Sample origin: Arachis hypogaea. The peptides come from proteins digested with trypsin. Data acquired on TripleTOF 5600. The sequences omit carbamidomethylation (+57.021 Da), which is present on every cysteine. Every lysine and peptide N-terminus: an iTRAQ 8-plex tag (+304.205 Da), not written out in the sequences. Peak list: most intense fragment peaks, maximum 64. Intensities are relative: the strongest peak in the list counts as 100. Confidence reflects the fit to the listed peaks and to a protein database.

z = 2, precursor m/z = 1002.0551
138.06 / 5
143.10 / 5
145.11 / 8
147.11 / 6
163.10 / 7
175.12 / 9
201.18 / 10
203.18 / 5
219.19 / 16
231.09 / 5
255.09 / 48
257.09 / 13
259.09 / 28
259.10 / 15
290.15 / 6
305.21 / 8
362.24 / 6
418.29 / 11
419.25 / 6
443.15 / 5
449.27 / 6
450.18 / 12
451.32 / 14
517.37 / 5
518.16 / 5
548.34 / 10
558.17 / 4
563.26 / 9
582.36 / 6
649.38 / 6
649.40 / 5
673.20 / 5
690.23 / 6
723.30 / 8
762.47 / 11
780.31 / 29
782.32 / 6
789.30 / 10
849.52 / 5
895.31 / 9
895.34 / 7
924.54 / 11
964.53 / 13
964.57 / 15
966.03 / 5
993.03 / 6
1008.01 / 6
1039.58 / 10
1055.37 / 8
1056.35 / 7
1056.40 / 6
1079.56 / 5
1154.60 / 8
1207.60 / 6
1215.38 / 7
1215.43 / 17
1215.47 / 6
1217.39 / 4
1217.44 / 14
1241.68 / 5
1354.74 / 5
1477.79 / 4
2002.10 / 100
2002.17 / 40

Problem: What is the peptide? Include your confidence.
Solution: GSVTISN(deam)DGATIMK (0.99)

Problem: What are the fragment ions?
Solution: 451.32 is y1, 582.36 is y2, 924.54 is y6, 1039.58 is y7, 1154.60 is y8, 1354.74 is y10, 362.24 is b1, 449.27 is b2, 548.34 is b3, 649.38 is b4, 762.47 is b5, 964.53 is b7, 1079.56 is b8, 1207.60 is b10, 849.52 is y5-H2O, 993.03 is prec-H2O 2+

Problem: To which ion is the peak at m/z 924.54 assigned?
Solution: The peak at m/z 924.54 is y6: the last 6 residues (GATIMK), charge 1+.

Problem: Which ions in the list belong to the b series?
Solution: b1, b2, b3, b4, b5, b7, b8 and b10.

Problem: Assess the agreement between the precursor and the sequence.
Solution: The calculated value is m/z 1002.0506, and the resulting error is +4.5 ppm.